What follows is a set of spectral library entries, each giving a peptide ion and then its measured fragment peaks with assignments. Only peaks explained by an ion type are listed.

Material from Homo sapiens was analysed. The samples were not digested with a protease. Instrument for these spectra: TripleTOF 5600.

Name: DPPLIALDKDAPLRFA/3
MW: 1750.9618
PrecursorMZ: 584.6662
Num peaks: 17
185.092 22 a2
211.144 26 PL internal
213.091 8 b2
310.144 9 b3
395.268 24 PLIA internal
603.368 52 y5
674.401 82 y6
721.926 15 y13 2+
770.461 100 y14 2+
789.438 30 y7
917.532 34 y8
1014.529 6 y9-H2O
1032.556 29 y9
1145.638 26 y10
1216.676 54 y11
1329.786 30 y12
1636.979 11 y15
Conf.: 99%

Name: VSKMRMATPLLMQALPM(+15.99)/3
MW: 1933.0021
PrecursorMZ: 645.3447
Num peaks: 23
166.052 9 y1
183.148 3 PL-CO internal
199.107 12 y2-CH4SO
211.140 4 PL internal
260.102 4 MQ internal
263.105 100 y2
324.232 3 PLL internal
376.188 2 y3
558.319 3 b10 2+
744.404 5 b13 2+
779.909 7 b14 2+
836.454 14 b15 2+
887.456 3 b8-H2O
905.478 5 b8
1087.613 4 a10
1115.622 6 b10
1200.696 3 a11
1228.701 20 b11
1359.727 7 b12
1487.748 5 b13
1558.837 15 b14
1653.897 4 b15-H2O
1671.928 32 b15
Conf.: 99%

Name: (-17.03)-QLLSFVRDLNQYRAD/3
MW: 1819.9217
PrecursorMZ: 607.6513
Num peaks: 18
120.078 15 imm(F)
310.206 14 a3
338.201 19 b3
407.231 21 b4-H2O
425.243 10 b4
554.294 14 b5-H2O
652.315 9 y5
690.348 19 y11-NH3 2+
698.855 64 y11 2+
733.864 40 y12-NH3 2+
766.360 65 y6
827.473 10 b7
942.500 32 b8
1150.547 46 y9
1232.638 26 y10-NH3
1249.634 54 y10
1483.747 100 y12
1616.860 13 b13
Conf.: 99%